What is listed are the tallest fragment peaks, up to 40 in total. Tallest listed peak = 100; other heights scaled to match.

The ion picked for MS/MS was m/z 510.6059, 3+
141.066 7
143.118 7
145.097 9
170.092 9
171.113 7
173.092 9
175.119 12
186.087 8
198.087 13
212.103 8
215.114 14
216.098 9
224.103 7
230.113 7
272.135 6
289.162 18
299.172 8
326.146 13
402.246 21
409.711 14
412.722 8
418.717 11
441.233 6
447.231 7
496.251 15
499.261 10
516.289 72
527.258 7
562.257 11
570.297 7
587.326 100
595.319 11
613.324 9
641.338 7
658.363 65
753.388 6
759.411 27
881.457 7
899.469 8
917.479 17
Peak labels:
587.326 y5
516.289 y4
658.363 y6
759.411 y7
402.246 y3
289.162 y2
917.479 y9
496.251 b6-18
198.087 b3-18
326.146 b4-18
175.119 y1
595.319 b7-18
499.261 y4-17
145.097 int TA-28
216.098 b3
173.092 int TA
212.103 int TQ-18
186.087 int QG
899.469 y9-18
299.172 int QGI
143.118 int GI-28
171.113 int GI
230.113 int TQ
570.297 y5-17
641.338 y6-17
753.388 b9-18
272.135 y2-17
Best candidate: GGTQGIVGTTAANLNR - 99%
Modified residues: none
Formula: C62H108N22O23
Calculated mass: 1528.7958 Da
Precursor mass error: +0.1 ppm
Bonds covered: 9 of 15
From protein: Slr1841 protein (slr1841, P73409)
Location: 438-453
Neutral mass: 1528.796 Da
Residues the ladder does not order: G1-T3, Q4-V7, G8-T9

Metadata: Organism: Synechocystis sp. PCC 6803 substr. GT-I. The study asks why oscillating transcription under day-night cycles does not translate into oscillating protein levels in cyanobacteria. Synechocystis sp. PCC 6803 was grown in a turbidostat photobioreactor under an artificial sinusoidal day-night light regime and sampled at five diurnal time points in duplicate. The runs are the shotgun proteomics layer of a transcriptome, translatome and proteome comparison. Recorded for this sample: strain: PCC 6803 substrain GT-I; material: cells; medium: BG-11; setting: turbidostat photobioreactor, artificial day-night light regime, 7% CO2. Enzymatic digestion was performed using trypsin. Acquisition: HCD on Q Exactive HF.